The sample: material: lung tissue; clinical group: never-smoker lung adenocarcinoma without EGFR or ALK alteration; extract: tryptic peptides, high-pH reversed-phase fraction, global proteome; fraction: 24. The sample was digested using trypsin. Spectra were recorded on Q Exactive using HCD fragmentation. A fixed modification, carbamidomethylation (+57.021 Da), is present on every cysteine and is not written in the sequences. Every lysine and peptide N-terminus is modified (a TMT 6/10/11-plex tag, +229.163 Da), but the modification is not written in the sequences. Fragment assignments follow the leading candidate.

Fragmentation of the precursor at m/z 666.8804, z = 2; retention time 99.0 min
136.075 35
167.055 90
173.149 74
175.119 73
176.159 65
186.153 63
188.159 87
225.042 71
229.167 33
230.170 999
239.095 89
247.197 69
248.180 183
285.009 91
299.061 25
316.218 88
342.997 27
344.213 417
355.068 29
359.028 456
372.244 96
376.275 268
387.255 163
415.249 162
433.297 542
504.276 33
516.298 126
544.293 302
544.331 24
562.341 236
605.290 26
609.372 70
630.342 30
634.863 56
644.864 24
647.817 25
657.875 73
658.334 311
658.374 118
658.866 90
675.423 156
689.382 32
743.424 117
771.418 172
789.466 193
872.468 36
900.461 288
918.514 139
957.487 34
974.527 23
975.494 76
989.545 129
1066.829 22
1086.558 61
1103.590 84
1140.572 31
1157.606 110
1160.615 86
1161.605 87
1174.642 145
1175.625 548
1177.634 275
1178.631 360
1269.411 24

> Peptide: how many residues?
Residue count: 8.

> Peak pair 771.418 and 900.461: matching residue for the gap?
The two peaks differ by 129.043; this matches glutamate (E), residue mass 129.043.

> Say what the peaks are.
376.275: y1, 433.297: y2, 562.341: y3, 675.423: y4, 789.466: y5, 918.514: y6, 989.545: y7, 344.213: b1, 415.249: b2, 544.293: b3, 658.334: b4, 771.418: b5, 900.461: b6, 957.487: b7, 544.331: y3-H2O, 316.218: a1, 387.255: a2, 516.298: a3, 630.342: a4, 743.424: a5, 872.468: a6, 657.875: precursor-H2O++, 230.170: cleaved tag

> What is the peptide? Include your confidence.
- NAENLEGK, 99%

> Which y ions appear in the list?
y1, y2, y3, y4, y5, y6 and y7.

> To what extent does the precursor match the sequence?
The m/z calculates to 666.8798, so the error is +0.9 ppm.

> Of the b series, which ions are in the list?
b1, b2, b3, b4, b5, b6 and b7.

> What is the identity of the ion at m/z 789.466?
mz=789.466; ion=y5; description=the last 5 residues (NLEGK), charge 1+